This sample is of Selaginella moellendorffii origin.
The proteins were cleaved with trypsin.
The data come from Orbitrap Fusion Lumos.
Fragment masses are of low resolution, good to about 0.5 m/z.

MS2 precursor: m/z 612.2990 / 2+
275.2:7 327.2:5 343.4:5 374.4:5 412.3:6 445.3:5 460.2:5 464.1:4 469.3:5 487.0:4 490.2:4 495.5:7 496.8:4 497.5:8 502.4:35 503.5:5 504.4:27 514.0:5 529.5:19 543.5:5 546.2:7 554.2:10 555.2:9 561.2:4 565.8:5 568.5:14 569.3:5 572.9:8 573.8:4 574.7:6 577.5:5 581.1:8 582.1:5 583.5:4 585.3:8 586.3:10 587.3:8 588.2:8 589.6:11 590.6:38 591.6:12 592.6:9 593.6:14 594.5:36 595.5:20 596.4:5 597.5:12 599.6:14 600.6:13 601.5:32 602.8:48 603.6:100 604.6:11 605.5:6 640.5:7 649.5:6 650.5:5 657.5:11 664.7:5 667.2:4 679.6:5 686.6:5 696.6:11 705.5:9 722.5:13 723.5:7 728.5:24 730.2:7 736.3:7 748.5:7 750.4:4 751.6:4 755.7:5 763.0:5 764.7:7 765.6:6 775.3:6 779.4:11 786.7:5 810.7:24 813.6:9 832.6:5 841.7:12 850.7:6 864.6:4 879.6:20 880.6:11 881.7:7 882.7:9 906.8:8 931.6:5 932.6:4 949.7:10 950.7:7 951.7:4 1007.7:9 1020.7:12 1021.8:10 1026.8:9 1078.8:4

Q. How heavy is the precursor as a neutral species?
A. That works out to 1222.583 Da: (m/z − 1.00728) × 2.

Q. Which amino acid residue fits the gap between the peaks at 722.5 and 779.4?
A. Spacing 56.9 -> glycine (G), residue mass 57.0.

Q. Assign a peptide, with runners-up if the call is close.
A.
1. DTQDYVGAVAGK, high

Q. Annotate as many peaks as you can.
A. p-H2O++ at 603.6, y6+ at 502.4, y7+ at 601.5, y10++ at 504.4, y9+ at 879.6, b6+ at 722.5, b10+ at 1020.7, b7+ at 779.4, y9+ M+1 at 880.6, b10+ M+1 at 1021.8, b6-NH3+ at 705.5, y10+ at 1007.7, b6+ M+1 at 723.5, y8+ at 764.7, b9-H2O+ at 931.6, y6+ M+1 at 503.5, b3-H2O+ at 327.2, y4+ at 374.4, y5+ at 445.3

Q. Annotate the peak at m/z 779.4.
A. Ion: b7+. m/z: 779.4. Corresponds to the first 7 residues (DTQDYVG), charge 1+.

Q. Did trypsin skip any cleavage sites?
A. No missed cleavages.